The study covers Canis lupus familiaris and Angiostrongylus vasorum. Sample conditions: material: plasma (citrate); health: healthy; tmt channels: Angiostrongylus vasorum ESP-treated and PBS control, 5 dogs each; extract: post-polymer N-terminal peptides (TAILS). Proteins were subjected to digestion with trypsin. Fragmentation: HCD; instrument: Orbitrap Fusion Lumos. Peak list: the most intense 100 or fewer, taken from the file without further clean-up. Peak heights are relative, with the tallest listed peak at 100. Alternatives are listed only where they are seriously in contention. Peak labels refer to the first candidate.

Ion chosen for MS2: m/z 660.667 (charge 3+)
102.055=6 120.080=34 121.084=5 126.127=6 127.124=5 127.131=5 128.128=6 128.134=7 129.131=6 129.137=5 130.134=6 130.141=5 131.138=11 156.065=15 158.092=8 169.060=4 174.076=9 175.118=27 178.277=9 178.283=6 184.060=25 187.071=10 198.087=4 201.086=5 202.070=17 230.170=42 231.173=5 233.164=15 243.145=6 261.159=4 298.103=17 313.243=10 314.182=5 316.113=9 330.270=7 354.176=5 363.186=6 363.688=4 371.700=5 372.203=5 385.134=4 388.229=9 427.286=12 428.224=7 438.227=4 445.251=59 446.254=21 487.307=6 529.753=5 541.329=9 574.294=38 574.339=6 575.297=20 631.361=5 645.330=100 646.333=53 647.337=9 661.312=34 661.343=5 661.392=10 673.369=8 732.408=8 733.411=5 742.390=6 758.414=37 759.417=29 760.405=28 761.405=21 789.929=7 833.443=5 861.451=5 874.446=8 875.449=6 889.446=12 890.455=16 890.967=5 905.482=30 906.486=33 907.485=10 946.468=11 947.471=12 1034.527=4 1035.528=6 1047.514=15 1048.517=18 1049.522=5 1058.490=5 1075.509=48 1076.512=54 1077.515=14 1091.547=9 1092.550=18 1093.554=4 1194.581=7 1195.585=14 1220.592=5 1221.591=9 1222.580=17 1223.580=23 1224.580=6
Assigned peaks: 102.055 = imm E; 120.080 = imm F; 121.084 = imm F isotope; 126.127 = reporter; 127.124 = reporter; 127.131 = reporter; 128.128 = reporter; 128.134 = reporter; 129.131 = reporter; 129.137 = reporter; 130.134 = reporter; 130.141 = reporter; 131.138 = reporter; 158.092 = y1-NH3; 169.060 = EG-H2O internal; 175.118 = y1; 187.071 = EG internal; 201.086 = AE internal; 230.170 = whole tag; 231.173 = whole tag isotope; 233.164 = FI-CO internal; 261.159 = FI internal; 298.103 = EGE-H2O internal; 314.182 = y3-NH3; 316.113 = EGE internal; 371.700 = b4-H2O 2+; 372.203 = b4-H2O 2+ isotope; 388.229 = y4; 428.224 = y5-NH3; 445.251 = y5; 446.254 = y5 isotope; 574.294 = y6; 575.297 = y6 isotope; 645.330 = y7; 646.333 = y7 isotope; 647.337 = y7 2nd isotope; 732.408 = a4; 733.411 = a4 isotope; 742.390 = b4-H2O; 758.414 = y8; 759.417 = y8 isotope; 760.405 = b4; 761.405 = b4 isotope; 861.451 = a5; 889.446 = b5; 905.482 = y9; 906.486 = y9 isotope; 907.485 = y9 2nd isotope; 946.468 = b6; 947.471 = b6 isotope; 1034.527 = y10; 1035.528 = y10 isotope; 1047.514 = a7; 1048.517 = a7 isotope; 1049.522 = a7 2nd isotope; 1058.490 = b7-NH3; 1075.509 = b7; 1076.512 = b7 isotope; 1077.515 = b7 2nd isotope; 1091.547 = y11; 1194.581 = a8; 1220.592 = y12; 1222.580 = b8; 1223.580 = b8 isotope; 1224.580 = b8 2nd isotope
Peptide call: (+229.16)-TNSK(+100.02)EGEFIAEGGGVR (confidence 0.90)
PTMs: a TMT 6/10/11-plex tag on the N-terminus and succinylation on K4
Calculated monoisotopic mass: 1978.9799 Da
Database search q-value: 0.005
Precursor neutral mass: 1978.979 Da